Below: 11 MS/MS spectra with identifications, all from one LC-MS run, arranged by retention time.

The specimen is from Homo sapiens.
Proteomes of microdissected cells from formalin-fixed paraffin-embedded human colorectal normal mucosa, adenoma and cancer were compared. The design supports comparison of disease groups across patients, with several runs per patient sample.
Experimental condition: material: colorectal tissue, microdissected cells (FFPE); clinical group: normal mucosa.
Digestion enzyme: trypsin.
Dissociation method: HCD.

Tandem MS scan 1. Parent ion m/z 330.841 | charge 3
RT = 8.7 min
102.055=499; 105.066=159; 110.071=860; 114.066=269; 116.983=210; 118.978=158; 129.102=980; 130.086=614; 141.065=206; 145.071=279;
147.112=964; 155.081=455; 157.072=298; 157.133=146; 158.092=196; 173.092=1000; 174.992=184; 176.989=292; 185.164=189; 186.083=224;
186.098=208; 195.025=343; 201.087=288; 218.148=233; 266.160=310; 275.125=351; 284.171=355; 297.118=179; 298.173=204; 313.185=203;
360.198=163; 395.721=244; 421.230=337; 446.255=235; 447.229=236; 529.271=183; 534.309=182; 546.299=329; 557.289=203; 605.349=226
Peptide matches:
  AEANALHHK [0.99]
Mods: none
Cleavages seen: 7 of 8
Organism: Homo sapiens
Ions assigned:
102.055=499 immonium E; 105.066=159 ?; 110.071=860 immonium H; 114.066=269 ?; 116.983=210 ?; 118.978=158 ?; 129.102=980 y1-H2O; 130.086=614 y1-NH3; 141.065=206 ?; 145.071=279 ?;
147.112=964 y1; 155.081=455 ?; 157.072=298 ?; 157.133=146 ?; 158.092=196 ?; 173.092=1000 a2; 174.992=184 ?; 176.989=292 ?; 185.164=189 ?; 186.083=224 ?;
186.098=208 ?; 195.025=343 ?; 201.087=288 b2; 218.148=233 ?; 266.160=310 y2-H2O; 275.125=351 ?; 284.171=355 y2; 297.118=179 ?; 298.173=204 ?; 313.185=203 ?;
360.198=163 y6^2; 395.721=244 y7^2; 421.230=337 y3; 446.255=235 ?; 447.229=236 ?; 529.271=183 ?; 534.309=182 y4; 546.299=329 ?; 557.289=203 ?; 605.349=226 y5

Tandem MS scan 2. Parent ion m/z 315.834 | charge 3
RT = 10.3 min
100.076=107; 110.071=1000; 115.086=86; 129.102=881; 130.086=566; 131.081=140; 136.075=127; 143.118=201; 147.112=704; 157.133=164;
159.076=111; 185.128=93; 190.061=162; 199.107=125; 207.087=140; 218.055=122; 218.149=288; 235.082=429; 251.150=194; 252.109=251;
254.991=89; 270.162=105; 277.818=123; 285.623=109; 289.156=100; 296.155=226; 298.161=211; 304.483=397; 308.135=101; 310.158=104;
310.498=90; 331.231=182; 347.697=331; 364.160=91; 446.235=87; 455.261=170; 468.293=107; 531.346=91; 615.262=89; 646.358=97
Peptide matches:
  NHPEHLAK [0.99]
Mods: none
Cleavages seen: 6 of 7
Ions assigned:
100.076=107 ?; 110.071=1000 immonium H; 115.086=86 ?; 129.102=881 y1-H2O; 130.086=566 y1-NH3; 131.081=140 ?; 136.075=127 ?; 143.118=201 ?; 147.112=704 y1; 157.133=164 LA-CO internal;
159.076=111 ?; 185.128=93 LA internal; 190.061=162 ?; 199.107=125 ?; 207.087=140 ?; 218.055=122 ?; 218.149=288 y2; 235.082=429 b2-NH3; 251.150=194 HL internal; 252.109=251 b2;
254.991=89 ?; 270.162=105 ?; 277.818=123 y7^3; 285.623=109 ?; 289.156=100 ?; 296.155=226 ?; 298.161=211 ?; 304.483=397 ?; 308.135=101 b5^2; 310.158=104 parent-NH3^3;
310.498=90 ?; 331.231=182 y3; 347.697=331 y6^2; 364.160=91 HPE internal; 446.235=87 ?; 455.261=170 ?; 468.293=107 y4; 531.346=91 ?; 615.262=89 b5; 646.358=97 ?

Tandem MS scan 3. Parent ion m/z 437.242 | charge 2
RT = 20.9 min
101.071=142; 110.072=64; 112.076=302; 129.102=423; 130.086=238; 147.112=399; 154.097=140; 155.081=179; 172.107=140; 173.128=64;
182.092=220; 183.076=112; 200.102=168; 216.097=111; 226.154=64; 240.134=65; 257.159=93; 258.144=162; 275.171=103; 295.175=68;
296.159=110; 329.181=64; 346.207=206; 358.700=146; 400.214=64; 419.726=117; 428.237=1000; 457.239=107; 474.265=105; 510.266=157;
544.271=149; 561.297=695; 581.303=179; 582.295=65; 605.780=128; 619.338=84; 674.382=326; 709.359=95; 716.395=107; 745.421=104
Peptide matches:
  QALSQAQK [0.99]
Mods: none
Cleavages seen: 7 of 7
Organism: Homo sapiens
Ions assigned:
101.071=142 a1; 110.072=64 ?; 112.076=302 ?; 129.102=423 y1-H2O; 130.086=238 y1-NH3; 147.112=399 y1; 154.097=140 ?; 155.081=179 ?; 172.107=140 a2; 173.128=64 ?;
182.092=220 b2-H2O; 183.076=112 b2-NH3; 200.102=168 b2; 216.097=111 SQ internal; 226.154=64 ?; 240.134=65 ?; 257.159=93 y2-H2O; 258.144=162 y2-NH3; 275.171=103 y2; 295.175=68 b3-H2O;
296.159=110 b3-NH3; 329.181=64 y3-NH3; 346.207=206 y3; 358.700=146 ?; 400.214=64 b4; 419.726=117 ?; 428.237=1000 parent-H2O^2; 457.239=107 y4-NH3; 474.265=105 y4; 510.266=157 b5-H2O;
544.271=149 y5-NH3; 561.297=695 y5; 581.303=179 b6-H2O; 582.295=65 ?; 605.780=128 ?; 619.338=84 ?; 674.382=326 y6; 709.359=95 b7-H2O; 716.395=107 ?; 745.421=104 y7

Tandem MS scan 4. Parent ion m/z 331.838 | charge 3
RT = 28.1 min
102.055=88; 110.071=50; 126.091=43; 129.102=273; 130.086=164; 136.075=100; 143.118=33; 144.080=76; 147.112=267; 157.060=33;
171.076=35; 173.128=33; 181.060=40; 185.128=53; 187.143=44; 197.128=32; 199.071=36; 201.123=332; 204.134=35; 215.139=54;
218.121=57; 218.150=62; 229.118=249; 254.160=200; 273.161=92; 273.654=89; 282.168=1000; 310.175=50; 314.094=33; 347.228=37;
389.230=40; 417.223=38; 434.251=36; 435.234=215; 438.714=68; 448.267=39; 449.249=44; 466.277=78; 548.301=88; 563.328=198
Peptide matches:
  VESDPRYK [0.99]
Mods: none
Cleavages seen: 5 of 7
Organism: Homo sapiens
Ions assigned:
102.055=88 immonium E; 110.071=50 ?; 126.091=43 ?; 129.102=273 y1-H2O; 130.086=164 y1-NH3; 136.075=100 immonium Y; 143.118=33 ?; 144.080=76 ?; 147.112=267 y1; 157.060=33 ?;
171.076=35 ?; 173.128=33 ?; 181.060=40 ?; 185.128=53 ?; 187.143=44 ?; 197.128=32 ?; 199.071=36 ?; 201.123=332 a2; 204.134=35 ?; 215.139=54 ?;
218.121=57 ?; 218.150=62 ?; 229.118=249 b2; 254.160=200 PR internal; 273.161=92 ?; 273.654=89 y4-NH3^2; 282.168=1000 y4^2; 310.175=50 y2; 314.094=33 ?; 347.228=37 ?;
389.230=40 ?; 417.223=38 PRY internal; 434.251=36 ?; 435.234=215 ?; 438.714=68 y7-H2O^2; 448.267=39 y3-H2O; 449.249=44 y3-NH3; 466.277=78 y3; 548.301=88 ?; 563.328=198 y4

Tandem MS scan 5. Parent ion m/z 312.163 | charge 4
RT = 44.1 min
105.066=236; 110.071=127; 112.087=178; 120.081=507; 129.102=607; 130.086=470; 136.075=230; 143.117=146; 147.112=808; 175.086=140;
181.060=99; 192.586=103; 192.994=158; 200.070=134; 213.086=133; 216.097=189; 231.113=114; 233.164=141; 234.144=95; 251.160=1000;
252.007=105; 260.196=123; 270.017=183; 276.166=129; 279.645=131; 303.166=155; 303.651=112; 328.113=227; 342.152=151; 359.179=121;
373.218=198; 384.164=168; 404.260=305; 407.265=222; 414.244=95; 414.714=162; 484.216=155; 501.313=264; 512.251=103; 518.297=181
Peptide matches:
  NFRPDDPTRK [0.90]
Mods: none
Cleavages seen: 4 of 9
Organism: Homo sapiens
Ions assigned:
105.066=236 ?; 110.071=127 ?; 112.087=178 immonium R-NH3; 120.081=507 immonium F; 129.102=607 y1-H2O; 130.086=470 y1-NH3; 136.075=230 ?; 143.117=146 ?; 147.112=808 y1; 175.086=140 ?;
181.060=99 ?; 192.586=103 ?; 192.994=158 ?; 200.070=134 ?; 213.086=133 ?; 216.097=189 ?; 231.113=114 ?; 233.164=141 ?; 234.144=95 ?; 251.160=1000 y4^2;
252.007=105 ?; 260.196=123 ?; 270.017=183 ?; 276.166=129 ?; 279.645=131 ?; 303.166=155 ?; 303.651=112 ?; 328.113=227 PDD internal; 342.152=151 ?; 359.179=121 ?;
373.218=198 ?; 384.164=168 ?; 404.260=305 y3; 407.265=222 ?; 414.244=95 ?; 414.714=162 y7^2; 484.216=155 RPDD internal; 501.313=264 y4; 512.251=103 ?; 518.297=181 ?

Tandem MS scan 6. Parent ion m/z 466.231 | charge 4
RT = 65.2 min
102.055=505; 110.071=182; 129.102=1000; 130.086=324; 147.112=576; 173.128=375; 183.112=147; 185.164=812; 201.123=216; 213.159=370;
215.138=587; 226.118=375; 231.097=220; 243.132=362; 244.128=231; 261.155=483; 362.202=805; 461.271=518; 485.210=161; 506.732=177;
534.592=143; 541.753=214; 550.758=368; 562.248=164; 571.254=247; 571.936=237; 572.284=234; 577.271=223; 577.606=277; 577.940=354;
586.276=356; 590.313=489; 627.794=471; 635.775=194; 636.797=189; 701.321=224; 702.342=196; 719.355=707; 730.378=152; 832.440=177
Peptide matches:
  LEESHNRFSATEVTNK [0.99]
Mods: none
Cleavages seen: 8 of 15
Organism: Homo sapiens
Ions assigned:
102.055=505 immonium E; 110.071=182 immonium H; 129.102=1000 y1-H2O; 130.086=324 y1-NH3; 147.112=576 y1; 173.128=375 VT-CO internal; 183.112=147 VT-H2O internal; 185.164=812 ?; 201.123=216 VT internal; 213.159=370 ?;
215.138=587 a2; 226.118=375 ?; 231.097=220 TE internal; 243.132=362 b2; 244.128=231 y2-NH3; 261.155=483 y2; 362.202=805 y3; 461.271=518 y4; 485.210=161 ?; 506.732=177 ?;
534.592=143 b14^3; 541.753=214 b9-H2O^2; 550.758=368 b9^2; 562.248=164 ?; 571.254=247 ?; 571.936=237 ?; 572.284=234 ?; 577.271=223 b10-H2O^2; 577.606=277 ?; 577.940=354 ?;
586.276=356 b10^2; 590.313=489 y5; 627.794=471 b11-H2O^2; 635.775=194 ?; 636.797=189 b11^2; 701.321=224 b12^2; 702.342=196 ?; 719.355=707 ?; 730.378=152 ?; 832.440=177 ?

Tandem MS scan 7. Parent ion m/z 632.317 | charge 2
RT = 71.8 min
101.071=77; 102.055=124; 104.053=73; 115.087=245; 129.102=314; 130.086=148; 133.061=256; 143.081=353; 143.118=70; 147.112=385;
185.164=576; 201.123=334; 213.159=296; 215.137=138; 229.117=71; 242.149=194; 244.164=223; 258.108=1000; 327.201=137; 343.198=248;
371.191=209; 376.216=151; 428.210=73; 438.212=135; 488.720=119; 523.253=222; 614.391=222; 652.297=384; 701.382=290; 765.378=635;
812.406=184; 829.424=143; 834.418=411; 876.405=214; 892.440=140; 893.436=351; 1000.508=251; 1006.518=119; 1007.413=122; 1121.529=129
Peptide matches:
  AADLQLEM[Oxidation]TQK [0.99]
Mods: oxidation on M8
Cleavages seen: 8 of 10
Organism: Homo sapiens
Ions assigned:
101.071=77 immonium Q; 102.055=124 immonium E; 104.053=73 immonium M; 115.087=245 a2; 129.102=314 y1-H2O; 130.086=148 y1-NH3; 133.061=256 ?; 143.081=353 b2; 143.118=70 ?; 147.112=385 y1;
185.164=576 ?; 201.123=334 DL-CO internal; 213.159=296 ?; 215.137=138 ?; 229.117=71 DL internal; 242.149=194 LQ internal; 244.164=223 ?; 258.108=1000 b3; 327.201=137 ?; 343.198=248 a4;
371.191=209 b4; 376.216=151 y3; 428.210=73 ADLQ internal; 438.212=135 y7-H2O^2; 488.720=119 ?; 523.253=222 y4; 614.391=222 ?; 652.297=384 y5; 701.382=290 y6-CH4SO; 765.378=635 y6;
812.406=184 ?; 829.424=143 ?; 834.418=411 ?; 876.405=214 y7-NH3; 892.440=140 ?; 893.436=351 y7; 1000.508=251 ?; 1006.518=119 y8; 1007.413=122 ?; 1121.529=129 ?

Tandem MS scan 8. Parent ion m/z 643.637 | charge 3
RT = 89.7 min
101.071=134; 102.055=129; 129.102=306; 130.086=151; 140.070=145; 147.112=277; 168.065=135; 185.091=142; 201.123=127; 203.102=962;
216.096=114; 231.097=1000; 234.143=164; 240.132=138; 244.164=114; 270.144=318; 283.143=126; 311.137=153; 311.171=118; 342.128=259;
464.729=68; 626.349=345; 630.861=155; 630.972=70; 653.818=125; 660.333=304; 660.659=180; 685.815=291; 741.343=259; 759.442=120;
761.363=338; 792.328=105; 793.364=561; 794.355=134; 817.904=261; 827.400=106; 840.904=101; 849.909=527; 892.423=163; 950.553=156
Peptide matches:
  TELSQSDM[Oxidation]FDQRLQSK [0.90]
Mods: oxidation on M8
Cleavages seen: 6 of 15
Organism: Homo sapiens
Ions assigned:
101.071=134 immonium Q; 102.055=129 immonium E; 129.102=306 y1-H2O; 130.086=151 y1-NH3; 140.070=145 ?; 147.112=277 y1; 168.065=135 ?; 185.091=142 ?; 201.123=127 LS internal; 203.102=962 a2;
216.096=114 SQ internal; 231.097=1000 b2; 234.143=164 y2; 240.132=138 ?; 244.164=114 ?; 270.144=318 ?; 283.143=126 ?; 311.137=153 ?; 311.171=118 ?; 342.128=259 ?;
464.729=68 ?; 626.349=345 ?; 630.861=155 ?; 630.972=70 ?; 653.818=125 y11-CH4SO^2; 660.333=304 ?; 660.659=180 ?; 685.815=291 y11^2; 741.343=259 y12-NH3^2; 759.442=120 y6;
761.363=338 y13-CH4SO^2; 792.328=105 ?; 793.364=561 y13^2; 794.355=134 ?; 817.904=261 y14-CH4SO^2; 827.400=106 ?; 840.904=101 y14-H2O^2; 849.909=527 y14^2; 892.423=163 ?; 950.553=156 ?

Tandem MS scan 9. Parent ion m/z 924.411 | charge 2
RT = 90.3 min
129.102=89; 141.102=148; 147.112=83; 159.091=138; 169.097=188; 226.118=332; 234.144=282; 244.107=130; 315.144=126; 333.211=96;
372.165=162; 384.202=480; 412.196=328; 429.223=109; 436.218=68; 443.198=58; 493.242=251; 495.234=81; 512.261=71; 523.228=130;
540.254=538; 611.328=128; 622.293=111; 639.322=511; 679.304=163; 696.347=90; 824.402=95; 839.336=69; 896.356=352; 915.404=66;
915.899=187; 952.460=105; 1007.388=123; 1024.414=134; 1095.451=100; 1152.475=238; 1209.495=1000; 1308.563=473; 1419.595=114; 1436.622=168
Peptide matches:
  PAGWQVGGAQGC[Carbamidomethyl]GEC[Carbamidomethyl]VSK [0.99]
Mods: carbamidomethylation on C12 and carbamidomethylation on C15
Cleavages seen: 15 of 17
Organism: Homo sapiens
Ions assigned:
129.102=89 y1-H2O; 141.102=148 a2; 147.112=83 y1; 159.091=138 immonium W; 169.097=188 b2; 226.118=332 b3; 234.144=282 y2; 244.107=130 GW internal; 315.144=126 WQ internal; 333.211=96 y3;
372.165=162 GWQ internal; 384.202=480 a4; 412.196=328 b4; 429.223=109 ?; 436.218=68 ?; 443.198=58 ?; 493.242=251 y4; 495.234=81 ?; 512.261=71 a5; 523.228=130 b5-NH3;
540.254=538 b5; 611.328=128 a6; 622.293=111 ?; 639.322=511 b6; 679.304=163 y6; 696.347=90 b7; 824.402=95 b9; 839.336=69 y7; 896.356=352 y8; 915.404=66 parent-H2O^2;
915.899=187 parent-NH3^2; 952.460=105 b10; 1007.388=123 y9-NH3; 1024.414=134 y9; 1095.451=100 y10; 1152.475=238 y11; 1209.495=1000 y12; 1308.563=473 y13; 1419.595=114 y14-NH3; 1436.622=168 y14

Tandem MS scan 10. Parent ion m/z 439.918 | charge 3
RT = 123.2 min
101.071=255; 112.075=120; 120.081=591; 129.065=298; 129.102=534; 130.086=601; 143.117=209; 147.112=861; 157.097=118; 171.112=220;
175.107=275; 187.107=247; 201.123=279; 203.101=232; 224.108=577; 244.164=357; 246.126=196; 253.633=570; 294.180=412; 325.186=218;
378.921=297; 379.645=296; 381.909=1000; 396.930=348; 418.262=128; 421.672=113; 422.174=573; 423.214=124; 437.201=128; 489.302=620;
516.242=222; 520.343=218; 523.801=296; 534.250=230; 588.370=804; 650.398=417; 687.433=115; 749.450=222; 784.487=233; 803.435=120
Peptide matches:
  TTFSPPVVAATVK [0.99]
Mods: none
Cleavages seen: 8 of 12
Organism: Homo sapiens
Ions assigned:
101.071=255 ?; 112.075=120 ?; 120.081=591 immonium F; 129.065=298 ?; 129.102=534 y1-H2O; 130.086=601 y1-NH3; 143.117=209 ?; 147.112=861 y1; 157.097=118 ?; 171.112=220 ?;
175.107=275 a2; 187.107=247 ?; 201.123=279 y4-NH3^2; 203.101=232 b2; 224.108=577 ?; 244.164=357 ?; 246.126=196 ?; 253.633=570 ?; 294.180=412 PPV internal; 325.186=218 ?;
378.921=297 ?; 379.645=296 ?; 381.909=1000 ?; 396.930=348 ?; 418.262=128 y4; 421.672=113 ?; 422.174=573 ?; 423.214=124 ?; 437.201=128 b4; 489.302=620 y5;
516.242=222 b5-H2O; 520.343=218 ?; 523.801=296 ?; 534.250=230 b5; 588.370=804 y6; 650.398=417 ?; 687.433=115 y7; 749.450=222 ?; 784.487=233 y8; 803.435=120 ?

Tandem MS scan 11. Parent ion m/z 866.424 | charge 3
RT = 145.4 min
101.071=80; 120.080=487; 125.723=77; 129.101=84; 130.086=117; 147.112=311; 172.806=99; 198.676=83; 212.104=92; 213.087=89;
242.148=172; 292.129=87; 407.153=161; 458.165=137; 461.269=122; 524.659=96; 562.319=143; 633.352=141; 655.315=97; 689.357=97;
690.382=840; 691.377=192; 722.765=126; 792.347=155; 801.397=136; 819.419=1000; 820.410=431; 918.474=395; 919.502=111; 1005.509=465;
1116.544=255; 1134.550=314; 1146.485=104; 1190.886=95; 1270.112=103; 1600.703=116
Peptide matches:
  N[Deamidated]GFSSVQATQLQTTQSVEGATGSAVK [0.90]
Mods: deamidation on N1
Cleavages seen: 11 of 25
Organism: Homo sapiens
Ions assigned:
101.071=80 immonium Q; 120.080=487 immonium F; 125.723=77 ?; 129.101=84 y1-H2O; 130.086=117 y1-NH3; 147.112=311 y1; 172.806=99 ?; 198.676=83 ?; 212.104=92 ?; 213.087=89 ?;
242.148=172 QL internal; 292.129=87 a3; 407.153=161 b4; 458.165=137 ?; 461.269=122 y5; 524.659=96 ?; 562.319=143 y6; 633.352=141 y7; 655.315=97 ?; 689.357=97 ?;
690.382=840 y8; 691.377=192 ?; 722.765=126 ?; 792.347=155 b8; 801.397=136 y9-H2O; 819.419=1000 y9; 820.410=431 ?; 918.474=395 y10; 919.502=111 ?; 1005.509=465 y11;
1116.544=255 b11-H2O; 1134.550=314 b11; 1146.485=104 ?; 1190.886=95 ?; 1270.112=103 ?; 1600.703=116 ?